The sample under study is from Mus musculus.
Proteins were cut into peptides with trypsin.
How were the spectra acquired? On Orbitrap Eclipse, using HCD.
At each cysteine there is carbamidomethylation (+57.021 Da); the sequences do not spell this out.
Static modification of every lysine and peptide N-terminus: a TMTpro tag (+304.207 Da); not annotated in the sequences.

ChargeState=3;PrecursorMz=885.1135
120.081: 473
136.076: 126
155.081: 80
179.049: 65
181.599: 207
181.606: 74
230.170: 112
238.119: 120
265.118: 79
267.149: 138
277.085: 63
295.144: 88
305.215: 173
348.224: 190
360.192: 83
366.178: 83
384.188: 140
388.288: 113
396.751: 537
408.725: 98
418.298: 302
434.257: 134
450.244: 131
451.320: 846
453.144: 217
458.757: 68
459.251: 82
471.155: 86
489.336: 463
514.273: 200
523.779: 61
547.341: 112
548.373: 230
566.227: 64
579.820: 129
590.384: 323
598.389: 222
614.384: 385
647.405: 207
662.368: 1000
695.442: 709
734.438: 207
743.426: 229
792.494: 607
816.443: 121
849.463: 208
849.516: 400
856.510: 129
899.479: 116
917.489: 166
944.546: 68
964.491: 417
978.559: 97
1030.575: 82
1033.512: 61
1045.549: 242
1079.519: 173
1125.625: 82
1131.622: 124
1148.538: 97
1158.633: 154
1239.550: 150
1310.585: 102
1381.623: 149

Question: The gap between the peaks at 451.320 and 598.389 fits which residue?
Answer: Gap 147.069: phenylalanine (F), residue mass 147.068.

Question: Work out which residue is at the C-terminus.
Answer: K, lysine.

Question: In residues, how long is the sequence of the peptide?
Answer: Length: 19 residues.

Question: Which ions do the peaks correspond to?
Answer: 451.32 is y1, 598.39 is y2, 695.44 is y3, 348.22 is y3^2+, 792.49 is y4, 396.75 is y4^2+, 849.52 is y5, 978.56 is y6, 1125.63 is y7, 418.30 is b1, 489.34 is b2, 590.38 is b3, 647.41 is b4, 734.44 is b5, 849.46 is b6, 964.49 is b7, 1079.52 is b8, 1239.55 is b9, 1310.59 is b10, 1381.62 is b11, 155.08 is int(GP), 267.15 is int(FF-28), 295.14 is int(FF), 120.08 is imm F, 305.22 is cleaved tag

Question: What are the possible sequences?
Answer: LATGSDDN(+0.98)CAAFFEGPPFK [99%]